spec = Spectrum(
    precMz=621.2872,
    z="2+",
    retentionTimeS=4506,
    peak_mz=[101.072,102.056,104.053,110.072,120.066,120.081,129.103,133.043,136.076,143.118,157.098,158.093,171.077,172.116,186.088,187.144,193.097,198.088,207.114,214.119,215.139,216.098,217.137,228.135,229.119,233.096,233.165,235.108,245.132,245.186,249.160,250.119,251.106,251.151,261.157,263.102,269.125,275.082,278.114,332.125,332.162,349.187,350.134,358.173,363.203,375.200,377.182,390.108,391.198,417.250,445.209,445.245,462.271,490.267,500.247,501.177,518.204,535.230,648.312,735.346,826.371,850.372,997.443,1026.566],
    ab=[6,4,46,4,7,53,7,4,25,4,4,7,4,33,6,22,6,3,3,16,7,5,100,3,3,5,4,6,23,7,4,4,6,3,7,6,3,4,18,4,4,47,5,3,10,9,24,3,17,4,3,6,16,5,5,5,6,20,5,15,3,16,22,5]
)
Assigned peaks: 104.053 (imm. M); 120.081 (imm. F); 129.103 (y1-H2O); 133.043 (imm. C(cam)); 217.137 (a2); 235.108 (int(FD-CO)); 245.132 (b2); 261.157 (y2); 263.102 (int(FD)); 275.082 (int(C[Carbamidomethyl]N)); 332.125 (int(FDS-H2O)); 350.134 (int(FDS)); 358.173 (y3-NH3); 375.200 (y3); 518.204 (y4-NH3); 535.230 (y4); 648.312 (y5); 735.346 (y6); 850.372 (y7); 997.443 (y8)
Rank 1: MLFDSIC[Carbamidomethyl]NNK
Probability: 0.99
PTMs: carbamidomethylation on C7 | Formula: C52H84N14O17S2 | Theoretical neutral mass: 1240.5580 Da | Matched intensity: 49% | Organism: Homo sapiens | Precursor neutral mass: 1240.560 Da

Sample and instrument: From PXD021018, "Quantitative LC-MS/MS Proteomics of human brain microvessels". Sample: Homo sapiens. The sample: material: brain microvessels; extract: tryptic peptides (FASP). Protein cleavage by trypsin. Instrument used: Q Exactive HF. Fragmentation used: HCD.